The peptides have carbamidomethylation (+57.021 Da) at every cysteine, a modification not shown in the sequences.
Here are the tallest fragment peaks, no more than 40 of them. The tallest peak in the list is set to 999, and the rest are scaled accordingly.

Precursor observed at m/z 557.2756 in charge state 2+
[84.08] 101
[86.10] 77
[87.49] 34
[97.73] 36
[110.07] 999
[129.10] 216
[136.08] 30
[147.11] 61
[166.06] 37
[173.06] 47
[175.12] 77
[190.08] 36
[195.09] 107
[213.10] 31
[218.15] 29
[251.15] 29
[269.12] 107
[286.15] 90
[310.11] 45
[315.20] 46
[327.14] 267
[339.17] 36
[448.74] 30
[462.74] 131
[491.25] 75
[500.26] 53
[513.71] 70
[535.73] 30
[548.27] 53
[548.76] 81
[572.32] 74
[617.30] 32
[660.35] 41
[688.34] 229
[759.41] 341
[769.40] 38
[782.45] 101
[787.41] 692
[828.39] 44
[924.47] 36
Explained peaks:
m/z 190.08: y2
m/z 327.14: y3
m/z 828.39: y8
m/z 286.15: b2
m/z 617.30: b5
m/z 688.34: b6
m/z 787.41: b7
m/z 924.47: b8
m/z 462.74: b8++
m/z 491.25: b9++
m/z 173.06: y2-NH3
m/z 310.11: y3-NH3
m/z 269.12: b2-NH3
m/z 769.40: b7-H2O
m/z 660.35: a6
m/z 759.41: a7
m/z 548.27: p-H2O++
m/z 548.76: p-NH3++
m/z 195.09: internal-HG
m/z 110.07: immonium H
m/z 136.08: immonium Y
Candidates, best first:
#1 ERPAYAVHGN (near certain, 99%)
PTMs: none; Explained intensity: 75%; Backbone bonds with an ion: 6 of 9; From protein: Coatomer subunit alpha (Copa, Q8CIE6); Species: Mus musculus; Precursor neutral mass: 1112.537 Da; Cleavage: one end was not made by the enzyme

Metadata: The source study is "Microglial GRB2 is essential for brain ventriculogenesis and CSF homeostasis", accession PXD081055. The sample under study is from Mus musculus. Whole brain lysed in RIPA, reduced, alkylated, chloroform/methanol precipitated, LysC/trypsin digested, C18 desalted; nanoLC (nanoACQUITY C18, 180 min gradient) on Q Exactive Plus, data-dependent top-20 HCD, label-free quantification. Experimental condition: material: whole brain; genotype: wild type (Grb2 fl/fl control). Peptides were produced with trypsin as the protease. Instrument used: Q Exactive Plus. Fragmentation used: HCD.